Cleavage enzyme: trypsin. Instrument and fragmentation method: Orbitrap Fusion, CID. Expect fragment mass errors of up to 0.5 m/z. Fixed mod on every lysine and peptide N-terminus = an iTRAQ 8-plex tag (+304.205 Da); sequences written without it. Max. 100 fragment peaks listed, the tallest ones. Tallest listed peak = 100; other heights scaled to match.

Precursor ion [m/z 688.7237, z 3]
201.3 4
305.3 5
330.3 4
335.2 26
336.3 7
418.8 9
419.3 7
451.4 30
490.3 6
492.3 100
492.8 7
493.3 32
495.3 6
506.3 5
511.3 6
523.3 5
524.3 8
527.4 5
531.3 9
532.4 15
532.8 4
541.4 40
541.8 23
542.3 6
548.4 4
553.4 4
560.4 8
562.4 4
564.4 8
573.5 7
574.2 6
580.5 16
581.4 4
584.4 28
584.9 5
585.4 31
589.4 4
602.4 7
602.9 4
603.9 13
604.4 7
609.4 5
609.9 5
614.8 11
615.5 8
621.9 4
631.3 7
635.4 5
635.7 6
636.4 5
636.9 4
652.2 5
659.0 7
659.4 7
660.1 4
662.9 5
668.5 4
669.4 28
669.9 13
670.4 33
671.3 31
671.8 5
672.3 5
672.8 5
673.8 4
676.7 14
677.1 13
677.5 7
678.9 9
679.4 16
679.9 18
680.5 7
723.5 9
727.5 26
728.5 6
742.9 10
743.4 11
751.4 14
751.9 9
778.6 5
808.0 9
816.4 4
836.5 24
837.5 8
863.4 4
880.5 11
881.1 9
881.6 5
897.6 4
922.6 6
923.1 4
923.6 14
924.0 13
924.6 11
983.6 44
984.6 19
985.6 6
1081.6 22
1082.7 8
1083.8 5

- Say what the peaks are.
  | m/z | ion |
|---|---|
| 451.4 | y1 +K |
| 580.5 | y2 +E |
| 727.5 | y3 +F |
| 897.6 | y5 +GL |
| 1081.6 | y7 +PS |
| 614.8 | y8(2+) +F |
| 560.4 | b3 +AIA |
| 723.5 | b4 +Y |
| 836.5 | b5 +L |
| 983.6 | b6 +F |
| 492.3 | b6(2+) |
| 584.4 | b8(2+) +PS |
| 669.4 | b10(2+) +GL |
| 742.9 | b11(2+) +F |
| 562.4 | y2-H2O |
| 880.5 | y5-NH3 |
| 603.9 | b9-H2O(2+) |
| 581.4 | y2 iso1 |
| 728.5 | y3 iso1 |
| 837.5 | b5 iso1 |
| 1082.7 | y7 iso1 |

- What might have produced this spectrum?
  AIAYLFPSGLFEK, 0.99

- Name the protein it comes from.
  Small ribosomal subunit protein uS9m (Mrps9, A6INQ7), residues 107 to 119.

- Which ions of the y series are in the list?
  y1, y2, y3, y5, y7 and y8.